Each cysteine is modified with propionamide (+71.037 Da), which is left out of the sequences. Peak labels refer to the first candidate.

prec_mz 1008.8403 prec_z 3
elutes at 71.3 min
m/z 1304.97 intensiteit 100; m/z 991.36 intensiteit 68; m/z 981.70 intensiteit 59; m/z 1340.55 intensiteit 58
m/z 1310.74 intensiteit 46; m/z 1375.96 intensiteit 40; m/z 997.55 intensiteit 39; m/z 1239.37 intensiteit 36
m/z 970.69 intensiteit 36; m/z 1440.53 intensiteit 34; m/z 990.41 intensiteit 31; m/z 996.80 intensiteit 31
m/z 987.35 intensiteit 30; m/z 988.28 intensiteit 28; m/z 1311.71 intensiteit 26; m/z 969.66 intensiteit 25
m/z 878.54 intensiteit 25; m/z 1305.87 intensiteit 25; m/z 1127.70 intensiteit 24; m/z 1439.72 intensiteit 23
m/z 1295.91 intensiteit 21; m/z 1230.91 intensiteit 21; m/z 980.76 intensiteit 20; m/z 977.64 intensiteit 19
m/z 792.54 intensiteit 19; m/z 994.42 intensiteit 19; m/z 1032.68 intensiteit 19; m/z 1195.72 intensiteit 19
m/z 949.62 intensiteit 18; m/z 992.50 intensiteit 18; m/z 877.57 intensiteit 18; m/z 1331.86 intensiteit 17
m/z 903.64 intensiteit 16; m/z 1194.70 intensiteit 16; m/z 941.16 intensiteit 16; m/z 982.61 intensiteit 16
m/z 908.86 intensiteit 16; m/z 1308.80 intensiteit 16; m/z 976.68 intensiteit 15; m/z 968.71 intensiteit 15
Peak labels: 903.64 [y8] | 1032.68 [y9 +E] | 1195.72 [y10 +Y] | 1310.74 [y11 +D] | 949.62 [y16++] | 1127.70 [b10] | 996.80 [b17++] | 1239.37 [b21++] | 1304.97 [b22++ +M] | 1340.55 [b23++ +A] | 1375.96 [b24++ +A] | 792.54 [b14-H2O++] | 1439.72 [b25++ or y25-H2O++] | 1311.71 [y11 13C]
Best match: QIQQDISKDAPIYTIDYEQNLMAAQK
Certainty: strong
Modified residues: none
Chemical formula: C132H210N34O45S
Precursor error: +2.7 ppm
From protein: ABC-type transport system, oligopeptide-family solute-binding protein (appA, Q183A6)
Location: 469-494

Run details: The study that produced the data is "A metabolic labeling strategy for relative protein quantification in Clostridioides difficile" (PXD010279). Source species: Clostridioides difficile 630. Recorded for this sample: strain: 630Δerm; material: cells; extract: cytosolic protein fraction; medium: brain heart infusion (BHI) complex medium; time: late exponential phase; internal standard: 15N-labelled cells grown on 15N-CDCM. The digest was prepared with trypsin. MS/MS on LTQ Orbitrap Velos, fragmentation by CID. Expect fragment mass errors of up to 0.5 m/z.